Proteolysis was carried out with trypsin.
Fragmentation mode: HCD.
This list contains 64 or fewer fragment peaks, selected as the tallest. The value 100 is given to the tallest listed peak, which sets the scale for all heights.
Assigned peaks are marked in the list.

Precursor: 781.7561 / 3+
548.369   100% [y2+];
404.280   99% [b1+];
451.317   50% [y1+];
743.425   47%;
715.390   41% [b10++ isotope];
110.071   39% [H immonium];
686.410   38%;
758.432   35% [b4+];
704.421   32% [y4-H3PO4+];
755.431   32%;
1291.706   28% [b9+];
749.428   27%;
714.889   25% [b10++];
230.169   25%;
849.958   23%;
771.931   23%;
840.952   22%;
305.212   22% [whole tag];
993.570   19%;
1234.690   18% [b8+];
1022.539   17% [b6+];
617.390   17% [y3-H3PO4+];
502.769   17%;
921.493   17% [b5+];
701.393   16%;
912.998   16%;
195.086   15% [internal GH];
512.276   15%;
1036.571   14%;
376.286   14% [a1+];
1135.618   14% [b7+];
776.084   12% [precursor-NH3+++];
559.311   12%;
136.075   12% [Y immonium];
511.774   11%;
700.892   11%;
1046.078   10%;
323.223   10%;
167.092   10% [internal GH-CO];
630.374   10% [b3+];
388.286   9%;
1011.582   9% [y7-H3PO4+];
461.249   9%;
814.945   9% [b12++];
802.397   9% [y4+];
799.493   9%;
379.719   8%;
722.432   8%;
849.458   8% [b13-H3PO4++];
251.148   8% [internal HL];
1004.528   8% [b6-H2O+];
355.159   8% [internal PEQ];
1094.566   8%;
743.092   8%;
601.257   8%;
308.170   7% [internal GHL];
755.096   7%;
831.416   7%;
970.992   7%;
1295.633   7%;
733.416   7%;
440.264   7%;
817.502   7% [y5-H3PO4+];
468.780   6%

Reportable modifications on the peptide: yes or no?
Yep: a TMTpro tag on the N-terminus, phosphorylation on S13 and a TMTpro tag on K15.

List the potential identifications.
(+304.21)-VPEQYTLVGHLSS(+79.97)PK(+304.21)
Estimated confidence: 0.98

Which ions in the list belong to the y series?
y1, y2 and y4.

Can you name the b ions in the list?
b1, b3, b4, b5, b6, b7, b8, b9, b10 and b12.

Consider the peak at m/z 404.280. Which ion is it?
Peak at m/z 404.280, assigned b1+: the first residue (V), charge 1+.

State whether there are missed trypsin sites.
No missed sites.